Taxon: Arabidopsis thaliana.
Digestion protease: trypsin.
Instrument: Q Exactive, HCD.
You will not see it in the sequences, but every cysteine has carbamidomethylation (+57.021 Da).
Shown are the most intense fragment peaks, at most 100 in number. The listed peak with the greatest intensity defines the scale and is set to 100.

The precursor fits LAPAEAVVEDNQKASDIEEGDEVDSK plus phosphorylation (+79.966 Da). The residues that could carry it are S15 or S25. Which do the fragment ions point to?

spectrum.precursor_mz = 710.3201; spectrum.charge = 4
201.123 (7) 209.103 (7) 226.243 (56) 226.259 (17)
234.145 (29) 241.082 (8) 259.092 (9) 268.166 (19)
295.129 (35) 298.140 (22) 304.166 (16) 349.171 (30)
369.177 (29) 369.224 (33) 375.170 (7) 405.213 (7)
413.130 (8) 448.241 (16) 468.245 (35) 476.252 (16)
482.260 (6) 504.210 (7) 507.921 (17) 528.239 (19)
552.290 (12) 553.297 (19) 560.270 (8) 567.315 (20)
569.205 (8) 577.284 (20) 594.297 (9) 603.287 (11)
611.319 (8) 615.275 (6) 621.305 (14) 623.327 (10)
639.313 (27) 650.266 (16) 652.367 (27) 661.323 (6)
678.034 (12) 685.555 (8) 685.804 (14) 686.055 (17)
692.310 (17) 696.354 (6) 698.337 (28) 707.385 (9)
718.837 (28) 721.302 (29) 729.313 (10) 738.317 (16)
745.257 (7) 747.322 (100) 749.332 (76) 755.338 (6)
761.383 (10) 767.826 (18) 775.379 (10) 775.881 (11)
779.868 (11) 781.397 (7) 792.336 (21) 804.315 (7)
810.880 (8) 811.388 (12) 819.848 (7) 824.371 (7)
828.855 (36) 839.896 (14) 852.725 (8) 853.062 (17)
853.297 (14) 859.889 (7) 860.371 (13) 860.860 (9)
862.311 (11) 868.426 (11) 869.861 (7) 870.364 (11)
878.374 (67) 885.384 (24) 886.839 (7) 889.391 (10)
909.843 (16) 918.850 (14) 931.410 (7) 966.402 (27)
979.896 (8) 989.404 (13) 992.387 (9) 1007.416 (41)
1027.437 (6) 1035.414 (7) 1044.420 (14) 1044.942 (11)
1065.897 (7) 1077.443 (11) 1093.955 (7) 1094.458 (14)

The residue carrying it is S15: LAPAEAVVEDNQKAS(ph)DIEEGDEVDSK. The observation of y7 at 749.332, y8 at 878.374 and y9 at 1007.416 is consistent with S15 and inconsistent with S25.

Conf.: confident, 99%
Fragment annotation: y2 +SK (234.145), y3 +D (349.171), y4 +V (448.241), y5 +E (577.284), y6 +D (692.310), y7 +G (749.332), y7^2 (375.170), y8 +E (878.374), y9 +E (1007.416), y9^2 (504.210), y17^2 (979.896), y18^2 +E (1044.420), y19^2 +V (1093.955), y24^3 (885.384), b5 (482.260), b6 +A (553.297), b7 +V (652.367), b16^2 (859.889), y8-18 (860.371), y9-18 (989.404), y18-18^2 (1035.414), int. PAE (298.140), int. APAE (369.177), int. PAEAV (468.245), int. PAEAVV (567.315), y19^2 M+1 (1094.458)